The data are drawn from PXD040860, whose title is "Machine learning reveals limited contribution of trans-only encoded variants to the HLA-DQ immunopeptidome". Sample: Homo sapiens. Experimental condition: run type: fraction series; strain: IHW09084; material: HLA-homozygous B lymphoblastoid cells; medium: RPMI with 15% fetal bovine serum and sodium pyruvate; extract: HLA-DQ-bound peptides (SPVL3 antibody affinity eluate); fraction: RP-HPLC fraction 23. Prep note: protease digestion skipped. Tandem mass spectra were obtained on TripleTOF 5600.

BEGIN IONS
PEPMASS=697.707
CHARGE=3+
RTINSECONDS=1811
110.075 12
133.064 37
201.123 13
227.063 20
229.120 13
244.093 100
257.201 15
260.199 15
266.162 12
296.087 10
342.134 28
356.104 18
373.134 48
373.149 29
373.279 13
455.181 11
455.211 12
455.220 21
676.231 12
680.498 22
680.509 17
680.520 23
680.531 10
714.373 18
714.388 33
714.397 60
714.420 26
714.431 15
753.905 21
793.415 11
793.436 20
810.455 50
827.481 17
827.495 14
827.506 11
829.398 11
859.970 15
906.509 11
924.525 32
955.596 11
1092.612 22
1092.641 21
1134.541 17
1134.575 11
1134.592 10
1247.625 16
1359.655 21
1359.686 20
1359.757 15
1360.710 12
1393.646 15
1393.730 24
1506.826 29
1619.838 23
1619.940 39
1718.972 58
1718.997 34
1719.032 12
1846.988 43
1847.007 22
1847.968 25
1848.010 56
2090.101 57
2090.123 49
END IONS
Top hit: DQEVILWDHKIPEDILK (0.99)
Calculated mass: 2090.1048 Da
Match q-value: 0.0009
Protein's organism: Homo sapiens
Annotation:
ion	m/z
y_2	260.20
y_3	373.28
y_6	714.40
y_7	827.48
y_8	955.60
y_9	1092.64
y_11	1393.73
y_12	1506.83
y_12^2+	753.91
y_13	1619.94
y_13^2+	810.46
y_14	1718.97
y_15	1848.01
y_15^2+	924.53
b_2	244.09
b_3	373.13
b_2-17	227.06
b_3-17	356.10
b_4-17	455.18
b_10-17	1247.63
b_11-18	1359.69
b_11-17	1360.71
b_13-18^2+	793.42
int(HK)	266.16
int(IPED)	455.21